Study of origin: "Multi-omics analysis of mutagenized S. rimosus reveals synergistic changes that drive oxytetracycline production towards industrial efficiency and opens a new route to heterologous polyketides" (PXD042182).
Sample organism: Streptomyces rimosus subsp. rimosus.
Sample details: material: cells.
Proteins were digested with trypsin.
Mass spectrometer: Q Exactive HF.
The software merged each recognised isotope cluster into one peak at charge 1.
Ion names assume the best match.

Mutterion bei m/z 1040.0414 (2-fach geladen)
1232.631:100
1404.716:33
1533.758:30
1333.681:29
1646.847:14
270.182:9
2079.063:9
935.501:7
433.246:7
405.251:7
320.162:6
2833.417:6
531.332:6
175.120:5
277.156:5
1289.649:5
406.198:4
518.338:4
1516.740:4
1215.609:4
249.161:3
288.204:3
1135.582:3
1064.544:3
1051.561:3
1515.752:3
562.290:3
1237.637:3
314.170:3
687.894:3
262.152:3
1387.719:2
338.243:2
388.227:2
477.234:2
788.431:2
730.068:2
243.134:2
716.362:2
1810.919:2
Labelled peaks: y1 +R = 175.120 | y2 +S = 262.152 | y5 +GLV = 531.332 | y7 +QE = 788.431 | y8 +F = 935.501 | y9 +E = 1064.544 | y10 +A = 1135.582 | y11 +P = 1232.631 | y12 +T = 1333.681 | y13 +A = 1404.716 | y14 +E = 1533.758 | y15 +L = 1646.847 | b3 +LGV = 270.182 | b4 +Y = 433.246 | y11-NH3 = 1215.609 | y14-H2O = 1515.752 | y14-NH3 = 1516.740 | a4 = 405.251 | internal LE = 243.134 | internal YL-CO = 249.161 | internal YL = 277.156 | internal LEA = 314.170 | internal GVY = 320.162 | internal YLE = 406.198 | internal YLEA = 477.234
Leading candidate: LGVYLEATPAEFQEGLVSR (prob. 0.99)
Explained intensity: 85% | Backbone bonds with an ion: 13 of 18 | Species: Streptomyces rimosus